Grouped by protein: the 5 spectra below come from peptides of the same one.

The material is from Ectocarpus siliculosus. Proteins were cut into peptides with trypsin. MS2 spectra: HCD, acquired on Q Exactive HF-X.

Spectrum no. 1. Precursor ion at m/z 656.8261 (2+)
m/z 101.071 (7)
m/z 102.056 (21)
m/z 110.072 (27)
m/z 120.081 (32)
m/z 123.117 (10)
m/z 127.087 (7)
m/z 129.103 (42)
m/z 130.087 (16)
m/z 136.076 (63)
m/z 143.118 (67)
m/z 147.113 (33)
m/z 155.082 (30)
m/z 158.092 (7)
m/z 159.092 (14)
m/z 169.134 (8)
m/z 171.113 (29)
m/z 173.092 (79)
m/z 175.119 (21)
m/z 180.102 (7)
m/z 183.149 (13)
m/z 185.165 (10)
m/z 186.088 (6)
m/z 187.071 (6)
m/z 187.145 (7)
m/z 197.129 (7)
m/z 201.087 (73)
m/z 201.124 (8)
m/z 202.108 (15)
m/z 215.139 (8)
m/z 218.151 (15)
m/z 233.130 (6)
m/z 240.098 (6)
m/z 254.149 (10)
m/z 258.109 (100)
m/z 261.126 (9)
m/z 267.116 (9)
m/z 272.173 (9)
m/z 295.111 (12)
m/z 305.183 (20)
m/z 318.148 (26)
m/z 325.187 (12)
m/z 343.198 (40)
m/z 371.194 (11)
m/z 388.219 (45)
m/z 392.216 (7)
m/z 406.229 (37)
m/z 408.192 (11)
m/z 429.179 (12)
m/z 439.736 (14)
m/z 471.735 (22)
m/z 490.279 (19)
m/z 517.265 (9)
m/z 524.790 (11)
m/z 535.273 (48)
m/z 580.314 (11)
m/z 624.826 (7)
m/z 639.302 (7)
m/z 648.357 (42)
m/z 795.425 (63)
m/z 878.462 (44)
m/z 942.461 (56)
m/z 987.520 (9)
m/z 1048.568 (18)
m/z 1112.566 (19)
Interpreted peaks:
102.056,E immonium
120.081,F immonium
129.103,y1-H2O
130.087,y1-NH3
143.118,GI-CO internal
147.113,y1
171.113,GI internal
173.092,a2
187.071,EG internal
201.087,b2
201.124,y2-NH3
218.151,y2
233.130,IM[Oxidation]-CO internal
240.098,b3-H2O
258.109,b3
261.126,IM[Oxidation] internal
267.116,M[Oxidation]F-CO internal
295.111,M[Oxidation]F internal
305.183,y3
318.148,GIM[Oxidation] internal
343.198,a4
371.194,b4
388.219,y4-H2O
406.229,y4
439.736,y8-CH4SO^2
471.735,y8^2
517.265,y5-H2O
535.273,y5
624.826,p-CH4SO^2
648.357,y6
795.425,y7
878.462,y8-CH4SO
942.461,y8
1048.568,y10-CH4SO
1112.566,y10
Peptide candidates: {"AEGIM[Oxidation]FIETSAK": "secure"}

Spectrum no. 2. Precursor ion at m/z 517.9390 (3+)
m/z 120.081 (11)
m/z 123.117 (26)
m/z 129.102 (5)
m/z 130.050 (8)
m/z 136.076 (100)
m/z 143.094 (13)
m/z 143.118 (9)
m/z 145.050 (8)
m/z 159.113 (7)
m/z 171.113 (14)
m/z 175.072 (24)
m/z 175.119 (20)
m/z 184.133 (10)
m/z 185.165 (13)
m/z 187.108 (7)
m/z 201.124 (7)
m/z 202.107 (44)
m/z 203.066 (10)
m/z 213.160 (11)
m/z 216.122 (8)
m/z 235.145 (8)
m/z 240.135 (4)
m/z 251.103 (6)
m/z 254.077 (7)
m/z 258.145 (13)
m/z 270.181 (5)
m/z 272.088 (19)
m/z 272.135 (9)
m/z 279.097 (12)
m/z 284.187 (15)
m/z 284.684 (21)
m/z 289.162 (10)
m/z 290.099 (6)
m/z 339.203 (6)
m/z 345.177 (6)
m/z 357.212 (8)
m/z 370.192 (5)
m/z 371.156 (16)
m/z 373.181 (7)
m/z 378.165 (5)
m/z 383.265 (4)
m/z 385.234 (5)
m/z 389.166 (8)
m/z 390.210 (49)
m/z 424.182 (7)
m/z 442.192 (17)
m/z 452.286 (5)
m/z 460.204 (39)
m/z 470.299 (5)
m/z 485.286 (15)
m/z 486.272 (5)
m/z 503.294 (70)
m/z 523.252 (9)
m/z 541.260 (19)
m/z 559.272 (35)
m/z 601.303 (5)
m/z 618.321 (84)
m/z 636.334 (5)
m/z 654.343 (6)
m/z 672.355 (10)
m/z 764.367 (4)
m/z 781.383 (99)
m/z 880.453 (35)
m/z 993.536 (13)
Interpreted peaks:
136.076,Y immonium
143.118,VA-CO internal
159.113,SV-CO internal
171.113,VA internal
175.072,a2
175.119,y1
185.165,VI-CO internal
187.108,SV internal
203.066,b2
213.160,VI internal
240.135,SVA-H2O internal
251.103,YD-CO internal
258.145,SVA internal
270.181,VAV internal
272.088,b3-H2O
272.135,y2-NH3
279.097,YD internal
289.162,y2
290.099,b3
345.177,SSVA internal
357.212,SVAV internal
371.156,b4-H2O
373.181,y3-NH3
378.165,VYD internal
383.265,VAVI internal
389.166,b4
390.210,y3
442.192,b5-H2O
460.204,b5
485.286,y4-H2O
486.272,y4-NH3
503.294,y4
541.260,b6-H2O
559.272,b6
618.321,y5
654.343,b7-H2O
672.355,b7
781.383,y6
880.453,y7
993.536,y8
Peptide candidates: {"DSSVAVIVYDITNR": "secure"}

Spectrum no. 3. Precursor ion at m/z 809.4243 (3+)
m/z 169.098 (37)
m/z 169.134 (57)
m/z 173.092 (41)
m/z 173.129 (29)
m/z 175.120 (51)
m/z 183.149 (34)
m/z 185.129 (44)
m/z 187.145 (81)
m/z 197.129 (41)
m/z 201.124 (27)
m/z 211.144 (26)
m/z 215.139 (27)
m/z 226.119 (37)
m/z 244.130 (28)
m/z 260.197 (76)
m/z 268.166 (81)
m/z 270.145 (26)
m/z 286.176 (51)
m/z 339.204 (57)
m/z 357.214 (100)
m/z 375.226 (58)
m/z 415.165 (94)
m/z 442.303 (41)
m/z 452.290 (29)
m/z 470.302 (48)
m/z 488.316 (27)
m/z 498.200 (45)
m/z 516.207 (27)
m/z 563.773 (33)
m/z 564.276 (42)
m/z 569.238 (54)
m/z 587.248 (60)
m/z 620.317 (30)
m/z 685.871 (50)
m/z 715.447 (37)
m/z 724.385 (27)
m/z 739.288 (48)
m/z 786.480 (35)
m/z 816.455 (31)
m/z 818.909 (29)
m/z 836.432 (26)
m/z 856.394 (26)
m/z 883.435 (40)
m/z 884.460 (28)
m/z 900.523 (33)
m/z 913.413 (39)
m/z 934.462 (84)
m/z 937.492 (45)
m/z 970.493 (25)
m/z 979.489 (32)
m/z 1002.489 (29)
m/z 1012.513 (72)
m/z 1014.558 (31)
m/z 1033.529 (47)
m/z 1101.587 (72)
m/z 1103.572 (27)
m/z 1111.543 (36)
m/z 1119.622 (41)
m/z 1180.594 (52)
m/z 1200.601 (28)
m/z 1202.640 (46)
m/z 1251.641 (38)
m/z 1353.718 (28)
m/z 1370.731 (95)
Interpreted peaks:
185.129,b2
226.119,ATA-H2O internal
244.130,ATA internal
260.197,y2
268.166,b3-H2O
270.145,TAP internal
286.176,b3
339.204,b4-H2O
357.214,b4
375.226,y3
415.165,PGME internal
442.303,a5
452.290,b5-H2O
470.302,b5
488.316,y4
587.248,PGMETA internal
685.871,y13^2
715.447,y6
786.480,y7
836.432,y16^2
884.460,b9
900.523,y8
970.493,y19-NH3^2
1014.558,y9
1101.587,y10
1202.640,y11
1353.718,y13-NH3
1370.731,y13
Peptide candidates: {"LATALPGMETAPATSNNANLIDIK": "secure"}

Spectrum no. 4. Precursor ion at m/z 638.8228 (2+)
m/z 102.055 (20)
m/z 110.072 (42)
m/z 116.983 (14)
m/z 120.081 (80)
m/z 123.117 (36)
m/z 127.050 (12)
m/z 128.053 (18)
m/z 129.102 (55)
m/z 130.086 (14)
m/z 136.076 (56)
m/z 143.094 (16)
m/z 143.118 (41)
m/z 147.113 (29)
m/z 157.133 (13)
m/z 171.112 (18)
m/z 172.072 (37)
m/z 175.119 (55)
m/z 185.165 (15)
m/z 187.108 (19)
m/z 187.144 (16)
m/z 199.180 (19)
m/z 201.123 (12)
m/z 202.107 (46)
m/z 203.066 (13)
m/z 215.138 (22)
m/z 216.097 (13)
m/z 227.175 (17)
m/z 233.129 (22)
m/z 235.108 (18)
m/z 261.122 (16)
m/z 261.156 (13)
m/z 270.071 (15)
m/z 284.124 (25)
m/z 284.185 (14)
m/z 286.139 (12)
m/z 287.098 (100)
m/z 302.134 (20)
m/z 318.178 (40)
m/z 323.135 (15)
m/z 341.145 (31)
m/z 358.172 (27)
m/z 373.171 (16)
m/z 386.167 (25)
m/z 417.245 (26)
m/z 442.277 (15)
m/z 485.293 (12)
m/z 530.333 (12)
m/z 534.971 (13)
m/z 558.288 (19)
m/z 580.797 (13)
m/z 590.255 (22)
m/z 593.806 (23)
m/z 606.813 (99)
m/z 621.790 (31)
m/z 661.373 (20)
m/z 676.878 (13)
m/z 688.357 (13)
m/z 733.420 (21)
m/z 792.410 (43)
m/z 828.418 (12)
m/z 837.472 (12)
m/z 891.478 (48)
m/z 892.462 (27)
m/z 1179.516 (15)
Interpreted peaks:
129.102,y1-H2O
130.086,y1-NH3
147.113,y1
172.072,b2
261.156,y2
270.071,b3-NH3
287.098,b3
318.178,y3
358.172,a4
386.167,b4
417.245,y4
530.333,y5
661.373,y6
792.410,y7
891.478,y8
Peptide candidates: {"GNDVVMMLVGNK": "secure"}

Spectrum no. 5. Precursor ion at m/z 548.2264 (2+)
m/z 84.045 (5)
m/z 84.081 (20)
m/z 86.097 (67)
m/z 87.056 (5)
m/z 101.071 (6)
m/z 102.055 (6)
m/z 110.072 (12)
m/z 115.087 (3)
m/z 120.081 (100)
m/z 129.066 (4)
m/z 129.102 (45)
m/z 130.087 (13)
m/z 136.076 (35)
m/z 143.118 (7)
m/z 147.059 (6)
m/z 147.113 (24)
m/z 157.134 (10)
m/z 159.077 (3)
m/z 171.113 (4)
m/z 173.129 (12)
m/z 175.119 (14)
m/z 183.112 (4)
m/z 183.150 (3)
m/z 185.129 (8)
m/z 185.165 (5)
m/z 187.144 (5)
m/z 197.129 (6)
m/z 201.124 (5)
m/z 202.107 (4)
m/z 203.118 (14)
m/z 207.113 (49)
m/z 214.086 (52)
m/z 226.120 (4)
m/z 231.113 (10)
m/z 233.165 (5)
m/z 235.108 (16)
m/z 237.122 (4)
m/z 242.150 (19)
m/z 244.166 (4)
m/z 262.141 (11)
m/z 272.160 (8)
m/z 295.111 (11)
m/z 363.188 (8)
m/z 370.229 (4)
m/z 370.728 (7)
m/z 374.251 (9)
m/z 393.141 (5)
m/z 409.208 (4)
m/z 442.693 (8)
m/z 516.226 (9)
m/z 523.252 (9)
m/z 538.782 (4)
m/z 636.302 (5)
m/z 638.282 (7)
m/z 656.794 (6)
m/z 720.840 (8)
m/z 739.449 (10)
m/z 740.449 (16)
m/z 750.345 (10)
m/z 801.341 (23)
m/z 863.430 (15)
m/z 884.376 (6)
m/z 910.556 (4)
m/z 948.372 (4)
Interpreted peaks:
84.081,K-NH3 immonium
87.056,N immonium
120.081,F immonium
129.102,y1-H2O
130.087,y1-NH3
136.076,Y immonium
147.113,y1
231.113,b2-CH4SO
262.141,y2
295.111,b2
393.141,YDN internal
409.208,y3
516.226,p-CH4SO^2
523.252,y4
638.282,y5
801.341,y6
884.376,y7-CH4SO
948.372,y7
Peptide candidates: {"FM[Oxidation]YDNFDK": "secure"}

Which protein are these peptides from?
Rab6, RAB family GTPase (Rab6, D7FMQ4).

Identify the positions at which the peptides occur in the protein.
FMYDNFDK (41-48), DSSVAVIVYDITNR (93-106), GNDVVMMLVGNK (124-135), AEGIMFIETSAK (155-166), LATALPGMETAPATSNNANLIDIK (178-201).

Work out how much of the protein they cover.
Together they cover 70 out of 217 residues (32%).